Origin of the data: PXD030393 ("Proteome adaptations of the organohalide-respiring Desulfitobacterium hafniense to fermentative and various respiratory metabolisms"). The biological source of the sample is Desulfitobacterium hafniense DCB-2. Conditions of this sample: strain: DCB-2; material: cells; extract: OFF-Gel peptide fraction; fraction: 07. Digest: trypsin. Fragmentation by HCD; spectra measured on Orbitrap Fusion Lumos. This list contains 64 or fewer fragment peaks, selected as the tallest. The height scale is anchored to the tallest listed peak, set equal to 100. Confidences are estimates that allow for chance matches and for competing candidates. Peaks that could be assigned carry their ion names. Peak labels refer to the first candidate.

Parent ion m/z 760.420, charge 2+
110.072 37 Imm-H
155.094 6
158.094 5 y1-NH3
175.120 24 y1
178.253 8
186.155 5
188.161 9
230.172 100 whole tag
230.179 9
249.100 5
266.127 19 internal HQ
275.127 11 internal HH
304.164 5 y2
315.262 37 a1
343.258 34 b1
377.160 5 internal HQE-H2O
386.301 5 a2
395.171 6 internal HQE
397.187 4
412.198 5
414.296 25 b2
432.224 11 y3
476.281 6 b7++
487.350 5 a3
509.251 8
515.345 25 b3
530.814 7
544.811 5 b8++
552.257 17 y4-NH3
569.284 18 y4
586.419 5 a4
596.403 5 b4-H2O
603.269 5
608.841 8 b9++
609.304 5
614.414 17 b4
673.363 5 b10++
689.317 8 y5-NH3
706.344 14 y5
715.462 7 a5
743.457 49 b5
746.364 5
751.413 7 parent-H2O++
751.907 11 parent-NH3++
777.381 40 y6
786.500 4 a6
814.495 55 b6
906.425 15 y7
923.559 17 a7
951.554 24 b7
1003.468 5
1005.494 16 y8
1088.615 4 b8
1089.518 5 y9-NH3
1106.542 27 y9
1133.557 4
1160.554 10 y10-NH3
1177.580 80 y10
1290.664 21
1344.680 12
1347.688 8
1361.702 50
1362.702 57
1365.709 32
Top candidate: [TMT6plex]-IATVEAHHQER (0.99)
Mods: a TMT 6/10/11-plex tag on the N-terminus | Formula: C62[13C]4H107N20[15N]O20 | Calculated monoisotopic mass: 1518.8106 Da | Share of listed intensity explained: 76% | From protein: Rubrerythrin (Dhaf_0382, B8G1S6) | Measured neutral mass: 1518.825 Da | Order not shown by the fragments: none